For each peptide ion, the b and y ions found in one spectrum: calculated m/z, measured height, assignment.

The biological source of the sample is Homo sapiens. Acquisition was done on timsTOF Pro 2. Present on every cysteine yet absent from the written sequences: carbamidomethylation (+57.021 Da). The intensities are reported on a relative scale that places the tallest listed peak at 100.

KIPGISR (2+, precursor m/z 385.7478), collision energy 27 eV
-----
242.1863 = 26 [b2]
262.1510 = 57 [y2]
339.2391 = 22 [b3]
375.2350 = 13 [y3]
432.2565 = 29 [y4]
529.3093 = 100 [y5]
642.3933 = 33 [y6]
-----

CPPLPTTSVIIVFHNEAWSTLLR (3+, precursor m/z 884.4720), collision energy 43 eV
-----
258.0907 = 74 [b2]
355.1435 = 78 [b3]
468.2275 = 69 [b4]
488.2665 = 40 [y8(2+)]
545.2880 = 91 [y9(2+)]
589.3668 = 43 [y5]
613.8174 = 58 [y10(2+)]
666.3279 = 52 [b6]
687.3517 = 56 [y11(2+)]
736.8859 = 85 [y12(2+)]
775.4461 = 82 [y6]
846.4832 = 53 [y7]
899.5042 = 100 [y15(2+)]
938.9849 = 55 [b17(2+)]
943.0201 = 38 [y16(2+)]
975.5258 = 30 [y8]
993.5440 = 14 [y17(2+)]
1044.0679 = 40 [y18(2+)]
1089.5687 = 37 [y9]
1092.5942 = 45 [y19(2+)]
1149.1362 = 65 [y20(2+)]
1197.6626 = 79 [y21(2+)]
1226.6277 = 53 [y10]
1373.6960 = 50 [y11]
-----

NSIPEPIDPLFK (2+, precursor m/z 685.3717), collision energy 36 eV
-----
294.1812 = 7 [y2]
315.1663 = 75 [b3]
407.2653 = 51 [y3]
504.3181 = 17 [y4]
619.3450 = 100 [y5]
732.4291 = 30 [y6]
829.4818 = 70 [y7]
958.5244 = 7 [y8]
1055.5771 = 45 [y9]
-----

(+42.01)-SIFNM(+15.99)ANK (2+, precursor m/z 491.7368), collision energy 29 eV
-----
261.1557 = 17 [y2]
593.2712 = 48 [y5]
722.3178 = 17 [b6]
740.3396 = 100 [y6]
853.4236 = 19 [y7]
-----

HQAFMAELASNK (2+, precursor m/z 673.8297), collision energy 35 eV
-----
261.1557 = 67 [y2]
266.1248 = 71 [b2]
337.1619 = 100 [b3]
348.1877 = 62 [y3]
484.2303 = 74 [b4]
532.3090 = 70 [y5]
615.2708 = 62 [b5]
661.3515 = 65 [y6]
686.3079 = 67 [b6]
732.3887 = 47 [y7]
815.3505 = 37 [b7]
863.4291 = 68 [y8]
928.4346 = 71 [b8]
999.4717 = 51 [b9]
1010.4976 = 40 [y9]
1081.5347 = 40 [y10]
1086.5037 = 54 [b10]
1200.5466 = 21 [b11]
1209.5933 = 37 [y11]
-----

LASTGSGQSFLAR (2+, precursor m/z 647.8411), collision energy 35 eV
-----
246.1561 = 100 [y2]
506.3085 = 97 [y4]
593.3406 = 74 [y5]
778.4206 = 55 [y7]
865.4526 = 80 [y8]
922.4741 = 92 [y9]
1023.5218 = 50 [y10]
1049.5262 = 42 [b11]
1110.5538 = 9 [y11]
1181.5909 = 56 [y12]
-----